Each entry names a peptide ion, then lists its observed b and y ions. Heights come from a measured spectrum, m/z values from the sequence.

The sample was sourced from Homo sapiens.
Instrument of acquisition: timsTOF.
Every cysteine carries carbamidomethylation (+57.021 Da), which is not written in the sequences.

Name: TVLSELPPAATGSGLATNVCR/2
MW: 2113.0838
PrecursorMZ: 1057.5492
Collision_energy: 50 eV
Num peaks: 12
530.2820 68 b5
548.2609 68 y4
643.3661 100 b6
649.3086 55 y5
720.3458 62 y6
890.4512 44 y8
977.4833 25 y9
979.5459 41 b10
1034.5048 11 y10
1135.5525 53 y11
1374.6794 23 y14
1471.7322 69 y15

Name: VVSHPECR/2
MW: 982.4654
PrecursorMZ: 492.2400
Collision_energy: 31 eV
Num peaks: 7
335.1496 15 y2
423.2350 15 b4
464.1922 11 y3
561.2449 100 y4
698.3039 16 y5
785.3359 58 y6
884.4043 16 y7

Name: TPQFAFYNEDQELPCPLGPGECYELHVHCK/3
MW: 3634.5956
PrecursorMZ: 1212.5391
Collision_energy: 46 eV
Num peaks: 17
444.2024 34 y3
545.2719 36 b5
680.3297 41 y5
692.3402 33 b6
764.8372 39 y12++
793.3480 19 y13++
793.4138 12 y6
898.4164 64 y15++
969.4465 66 b8
1026.9580 33 y17++
1098.4891 43 b9
1213.5160 100 b10
1245.5503 28 y9
1470.6172 40 b12
1472.6385 56 y24++
1546.1727 49 y25++
1585.6886 23 y13

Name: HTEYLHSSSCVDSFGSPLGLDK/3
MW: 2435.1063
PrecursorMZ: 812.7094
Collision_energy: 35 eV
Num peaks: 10
368.1565 74 b3
601.7484 100 b10++
642.3821 39 y6
708.7961 65 b12++
729.4141 74 y7
781.3628 73 b6
786.4356 35 y8
933.5040 78 y9
1020.5360 60 y10
1135.5630 13 y11

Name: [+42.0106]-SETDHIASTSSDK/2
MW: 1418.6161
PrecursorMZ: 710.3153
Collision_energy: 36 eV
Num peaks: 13
349.1718 89 y3
436.2038 66 y4
537.2515 69 y5
612.2260 82 b5
624.2835 50 y6
695.3206 100 y7
725.3101 89 b6
796.3472 50 b7
808.4047 55 y8
945.4636 21 y9
1060.4906 23 y10
1161.5382 99 y11
1273.5178 68 b12

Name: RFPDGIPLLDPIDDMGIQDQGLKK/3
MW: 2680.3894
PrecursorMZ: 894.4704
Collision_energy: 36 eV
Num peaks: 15
505.2951 17 b9++
516.2565 90 b4
559.3054 73 y10++
573.2780 83 b5
686.3621 34 b6
779.4007 83 y14++
816.4574 44 y7
893.4562 61 y16++
896.4988 16 b8
933.4769 100 b17++
998.5246 65 y18++
1009.5829 35 b9
1124.6099 46 b10
1204.1018 57 b22++
1232.6304 55 y11

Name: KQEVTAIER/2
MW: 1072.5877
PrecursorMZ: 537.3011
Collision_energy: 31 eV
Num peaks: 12
257.1608 11 b2
304.1616 29 y2
386.2034 19 b3
417.2456 4 y3
488.2827 19 y4
586.3195 14 b5
589.3304 67 y5
657.3566 32 b6
688.3988 49 y6
770.4407 11 b7
817.4414 100 y7
945.5000 49 y8

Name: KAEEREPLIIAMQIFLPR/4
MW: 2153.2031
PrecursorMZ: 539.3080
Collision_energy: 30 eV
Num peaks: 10
385.2558 15 y3
532.3242 41 y4
533.7982 100 b9++
590.3402 42 b10++
625.8588 33 b11++
645.4083 22 y5
743.3682 35 b6
755.4083 29 b13++
773.4669 22 y6
953.5051 26 b8

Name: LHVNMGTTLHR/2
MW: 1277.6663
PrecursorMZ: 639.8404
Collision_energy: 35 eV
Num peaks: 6
526.3096 100 y4
595.3021 64 b5
684.3787 71 y6
815.4193 11 y7
929.4622 58 y8
1028.5305 84 y9

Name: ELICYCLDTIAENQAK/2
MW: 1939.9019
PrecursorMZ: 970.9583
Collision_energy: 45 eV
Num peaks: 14
243.1339 61 b2
346.2085 59 y3
356.2180 96 b3
460.2514 53 y4
516.2487 51 b4
589.2940 100 y5
660.3311 69 y6
679.3120 72 b5
839.3427 46 b6
874.4629 58 y8
952.4267 47 b7
989.4898 49 y9
1067.4536 46 b8
1262.6045 32 y11

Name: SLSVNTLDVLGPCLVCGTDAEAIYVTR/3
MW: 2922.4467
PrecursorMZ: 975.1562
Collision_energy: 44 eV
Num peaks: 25
276.1666 43 y2
288.1554 69 b3
375.2350 100 y3
501.2667 59 b5
538.2984 89 y4
602.3144 60 b6
651.3824 58 y5
678.3167 91 y12++
715.3985 41 b7
722.4196 74 y6
727.8508 59 y13++
830.4254 11 b8
851.4622 51 y7
912.9346 93 y16++
922.4993 41 y8
929.4938 58 b9
941.4453 62 y17++
1037.5262 78 y9
1042.5779 67 b10
1099.5994 27 b11
1138.5739 66 y10
1195.5953 51 y11
1355.6260 46 y12
1356.6827 12 b13
1454.6945 25 y13